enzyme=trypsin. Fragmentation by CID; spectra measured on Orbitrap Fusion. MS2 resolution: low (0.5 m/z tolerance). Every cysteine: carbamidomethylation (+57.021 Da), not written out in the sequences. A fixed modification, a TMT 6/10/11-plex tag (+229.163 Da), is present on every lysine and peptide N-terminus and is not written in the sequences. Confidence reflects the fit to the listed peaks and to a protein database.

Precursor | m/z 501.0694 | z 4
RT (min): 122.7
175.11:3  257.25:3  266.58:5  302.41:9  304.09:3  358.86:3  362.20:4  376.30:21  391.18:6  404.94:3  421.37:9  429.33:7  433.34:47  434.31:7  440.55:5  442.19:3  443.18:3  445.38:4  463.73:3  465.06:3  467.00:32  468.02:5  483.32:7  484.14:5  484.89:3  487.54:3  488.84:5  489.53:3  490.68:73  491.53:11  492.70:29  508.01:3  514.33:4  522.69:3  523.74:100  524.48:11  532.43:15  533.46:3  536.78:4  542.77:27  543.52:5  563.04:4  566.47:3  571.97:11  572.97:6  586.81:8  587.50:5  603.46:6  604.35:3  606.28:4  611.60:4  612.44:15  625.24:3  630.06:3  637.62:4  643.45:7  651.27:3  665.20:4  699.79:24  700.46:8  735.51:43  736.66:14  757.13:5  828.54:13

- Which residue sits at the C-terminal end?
  Lysine, written K.

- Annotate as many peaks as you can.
  y1 at 376.30, y2 at 433.34, y3 at 532.43, y4 at 603.46, y4^2+ at 302.41, b8^2+ at 699.79, b9^2+ at 735.51, y2 iso1 at 434.31, y3 iso1 at 533.46, y4 iso1 at 604.35

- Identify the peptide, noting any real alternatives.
  VEVKEELLAVGK
Conf.: 99%

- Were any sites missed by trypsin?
  1, C-terminal to K4.